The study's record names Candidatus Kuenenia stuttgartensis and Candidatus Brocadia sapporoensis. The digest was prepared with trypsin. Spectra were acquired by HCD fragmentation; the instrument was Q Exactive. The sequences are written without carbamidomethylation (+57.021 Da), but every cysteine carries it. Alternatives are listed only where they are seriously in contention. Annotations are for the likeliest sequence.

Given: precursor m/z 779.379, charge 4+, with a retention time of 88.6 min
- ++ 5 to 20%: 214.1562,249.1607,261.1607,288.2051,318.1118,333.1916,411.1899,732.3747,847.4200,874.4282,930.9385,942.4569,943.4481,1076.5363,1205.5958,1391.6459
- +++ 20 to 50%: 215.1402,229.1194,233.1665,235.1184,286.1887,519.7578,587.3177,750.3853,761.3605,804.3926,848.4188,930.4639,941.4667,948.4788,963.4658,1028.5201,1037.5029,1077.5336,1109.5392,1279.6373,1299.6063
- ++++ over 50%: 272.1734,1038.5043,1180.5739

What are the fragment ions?
m/z 333.1916: y2 +WK
m/z 804.3926: y6
m/z 1038.5043: y8 +PH
m/z 519.7578: y8^2
m/z 1109.5392: y9 +A
m/z 1180.5739: y10 +A
m/z 1279.6373: y11 +V
m/z 732.3747: y13^2 +AL
m/z 229.1194: b2 +LD
m/z 587.3177: b5 +TTR
m/z 750.3853: b6 +Y
m/z 847.4200: b7 +P
m/z 948.4788: b8 +T
m/z 1076.5363: b9 +Q
m/z 1205.5958: b10 +E
m/z 1391.6459: b12 +EG
m/z 930.4639: b8-18
m/z 235.1184: int. PH
m/z 318.1118: int. EGM
m/z 1077.5336: b9 13C

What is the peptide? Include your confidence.
LDTTRYPTQEEGMEALVAAPHEVENWK [0.99]